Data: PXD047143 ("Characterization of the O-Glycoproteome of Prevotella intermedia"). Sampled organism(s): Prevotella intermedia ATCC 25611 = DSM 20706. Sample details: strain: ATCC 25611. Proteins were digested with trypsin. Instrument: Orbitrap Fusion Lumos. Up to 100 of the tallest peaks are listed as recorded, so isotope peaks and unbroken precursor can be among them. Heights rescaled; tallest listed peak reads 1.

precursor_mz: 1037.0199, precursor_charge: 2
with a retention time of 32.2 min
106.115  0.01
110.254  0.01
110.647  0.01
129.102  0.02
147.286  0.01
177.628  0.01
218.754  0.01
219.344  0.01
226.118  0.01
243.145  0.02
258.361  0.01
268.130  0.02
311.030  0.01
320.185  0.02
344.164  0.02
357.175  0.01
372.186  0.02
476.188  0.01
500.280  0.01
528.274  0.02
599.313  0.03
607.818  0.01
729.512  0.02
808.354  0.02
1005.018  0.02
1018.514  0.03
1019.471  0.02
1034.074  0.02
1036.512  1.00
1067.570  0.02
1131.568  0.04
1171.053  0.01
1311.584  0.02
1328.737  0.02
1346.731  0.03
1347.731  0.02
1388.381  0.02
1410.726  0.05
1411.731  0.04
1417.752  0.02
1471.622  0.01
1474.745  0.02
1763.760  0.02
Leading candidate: NKEGVAPVM(ox)PLLNEM(ox)EAAK (prob. 90%)
Modifications: oxidation on M9 and oxidation on M15; Elemental formula: C88H149N23O30S2; Theoretical neutral mass: 2072.0282 Da; Explained intensity: 21%; Cleavages seen: 6 of 18; Neutral mass: 2072.025 Da
Fragment ions: 129.102 (y1-H2O), 226.118 (b2-NH3), 243.145 (b2), 344.164 (internal-PVM(ox)), 357.175 (internal-LNE), 372.186 (b3), 500.280 (a5), 528.274 (b5), 599.313 (b6), 808.354 (y7), 1005.018 (prec-CH4SO++), 1067.570 (y10-CH4SO), 1131.568 (y10), 1410.726 (y13-CH4SO), 1411.731 (y13-CH4SO isotope), 1474.745 (y13)